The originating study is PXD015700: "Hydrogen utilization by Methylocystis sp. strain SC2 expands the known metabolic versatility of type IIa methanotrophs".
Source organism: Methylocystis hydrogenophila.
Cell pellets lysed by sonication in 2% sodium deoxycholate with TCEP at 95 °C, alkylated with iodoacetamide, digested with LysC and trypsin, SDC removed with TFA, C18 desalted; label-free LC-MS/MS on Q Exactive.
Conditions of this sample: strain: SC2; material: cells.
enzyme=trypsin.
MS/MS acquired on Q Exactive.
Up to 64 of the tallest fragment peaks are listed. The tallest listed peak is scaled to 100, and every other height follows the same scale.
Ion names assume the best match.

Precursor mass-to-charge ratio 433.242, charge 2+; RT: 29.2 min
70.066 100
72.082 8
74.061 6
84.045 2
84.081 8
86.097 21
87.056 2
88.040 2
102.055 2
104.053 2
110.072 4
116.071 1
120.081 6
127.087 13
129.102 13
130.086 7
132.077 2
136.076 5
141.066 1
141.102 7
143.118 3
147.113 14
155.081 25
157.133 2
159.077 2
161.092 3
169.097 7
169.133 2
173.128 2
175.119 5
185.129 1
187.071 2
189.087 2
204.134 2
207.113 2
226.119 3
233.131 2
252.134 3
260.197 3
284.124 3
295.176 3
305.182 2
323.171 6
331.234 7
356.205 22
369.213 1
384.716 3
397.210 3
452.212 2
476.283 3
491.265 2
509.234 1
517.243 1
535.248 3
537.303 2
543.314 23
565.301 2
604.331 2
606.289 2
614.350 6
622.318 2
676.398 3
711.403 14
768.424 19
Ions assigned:
147.113,y1 +K
260.197,y2 +L
331.234,y3 +A
543.314,y5 +PD
614.350,y6 +A
711.403,y7 +P
356.205,y7^2
768.424,y8 +G
384.716,y8^2
155.081,b2 +PG
252.134,b3 +P
323.171,b4 +A
535.248,b6 +PD
606.289,b7 +A
129.102,y1-H2O
130.086,y1-NH3
517.243,b6-H2O
127.087,a2
295.176,a4
141.102,internal PA-CO
157.133,internal AL-CO
159.077,internal DA-CO
169.097,internal PA
185.129,internal AL
187.071,internal DA
226.119,internal GPA
284.124,internal APD
397.210,internal PDAL
452.212,internal PAPDA
565.301,internal PAPDAL
70.066,Imm-P
84.081,Imm-K-NH3
86.097,Imm-L/I
88.040,Imm-D
Top candidate: PGPAPDALK (confidence 0.99)
Modifications: none
Share of listed intensity explained: 81%
Bond coverage: 7 of 8
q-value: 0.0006
Precursor neutral mass: 864.469 Da
Stretches of unproven order: P5-D6